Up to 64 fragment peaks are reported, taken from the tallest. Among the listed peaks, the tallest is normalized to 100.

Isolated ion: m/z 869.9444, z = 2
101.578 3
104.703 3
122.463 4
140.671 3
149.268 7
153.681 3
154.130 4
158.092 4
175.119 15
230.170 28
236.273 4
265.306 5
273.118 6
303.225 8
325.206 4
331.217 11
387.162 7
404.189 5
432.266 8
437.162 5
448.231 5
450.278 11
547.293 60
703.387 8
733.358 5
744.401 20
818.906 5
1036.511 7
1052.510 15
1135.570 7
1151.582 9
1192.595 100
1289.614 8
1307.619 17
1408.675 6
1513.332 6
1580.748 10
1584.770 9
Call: (+229.16)-TTDGVYEGVAIGGDR, probability 99%
Mods: a TMT 6/10/11-plex tag on the N-terminus; Elemental formula: C71[13C]4H120N19[15N]O27; Precursor error: +0.4 ppm; Bond coverage: 10 of 14; Protein: ATP-citrate synthase (ACLY, A0A8C0S4C7); Position in protein: 710-724; Neutral mass: 1737.874 Da; Order taken from the database: Y6-E7, A10-I11, G12-D14
Annotation: 158.092 -> y1-NH3+, 175.119 -> y1+, 230.170 -> intact tag, 273.118 -> y2-NH3+, 303.225 -> a1+, 331.217 -> b1+, 387.162 -> y4-NH3+, 404.189 -> y4+, 432.266 -> b2+, 547.293 -> b3+, 703.387 -> b5+, 744.401 -> y8+, 1036.511 -> y10+, 1052.510 -> b8+, 1135.570 -> y11+, 1151.582 -> b9+, 1192.595 -> y12+, 1289.614 -> y13-H2O+, 1307.619 -> y13+, 1408.675 -> y14+

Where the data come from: The origin of the sample is Canis lupus familiaris. Recorded for this sample: strain: MDCK-II. The peptides come from proteins digested with trypsin. Run on Orbitrap Fusion Lumos.